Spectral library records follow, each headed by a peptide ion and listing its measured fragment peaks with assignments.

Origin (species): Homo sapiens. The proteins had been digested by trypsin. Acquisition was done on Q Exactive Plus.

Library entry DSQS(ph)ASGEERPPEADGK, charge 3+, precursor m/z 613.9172
123.505	6	?
129.102	74	y1-H2O
131.686	7	?
136.061	94	?
146.562	5	?
147.112	32	y1
152.057	51	?
175.071	15	a2
186.124	10	y2-H2O
197.103	9	?
203.066	12	b2
204.134	76	y2
225.097	43	?
240.134	7	?
252.097	8	?
312.050	14	?
323.644	11	?
330.059	11	?
348.072	11	?
390.198	11	y4
400.146	11	b4-H3PO4
432.224	58	?
499.750	37	y9 2+
507.900	13	?
517.246	24	?
526.252	42	?
534.781	14	?
540.563	10	?
543.296	45	?
553.249	10	?
564.266	13	y10 2+
592.775	32	y11 2+
605.304	10	?
636.297	100	y12 2+
671.812	29	y13 2+
685.323	10	?
697.321	16	?
706.329	50	y14-H3PO4 2+
706.820	17	?
761.846	14	?
Match probability: 98%

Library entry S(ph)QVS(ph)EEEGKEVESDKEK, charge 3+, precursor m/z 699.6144
129.102	33	y1-H2O
130.084	5	y1-NH3
136.062	49	?
147.112	7	y1
152.056	29	?
161.046	3	?
164.035	3	?
170.092	6	?
175.119	3	?
181.061	8	?
185.032	4	?
186.124	4	GK internal
190.053	4	?
198.087	26	b2-H3PO4
217.979	3	?
240.133	6	?
258.144	6	y2-H2O
269.160	7	?
272.174	3	?
276.156	4	y2
280.130	13	?
296.064	8	b2
297.155	26	b3-H3PO4
312.047	5	?
319.097	3	?
330.060	4	?
348.067	5	?
373.002	3	?
395.131	5	b3
404.250	8	y3
460.206	4	ESDK internal
555.222	3	?
572.229	4	?
574.791	16	y10 2+
606.307	19	y5
613.279	6	?
618.944	8	?
622.620	16	?
628.299	6	?
628.623	17	?
634.298	44	?
639.311	12	y11 2+
650.335	10	?
666.954	6	parent-H3PO4 3+
694.830	12	y12-H2O 2+
703.831	6	y12 2+
717.343	7	y6-H2O
735.354	29	y6
759.350	7	y13-H2O 2+
768.355	11	y13 2+
793.855	29	?
802.868	100	y14-H3PO4 2+
816.863	25	?
834.418	18	y7
851.853	15	y14 2+
852.400	60	y15-H3PO4 2+
907.922	15	?
963.462	20	y8
Match probability: 99%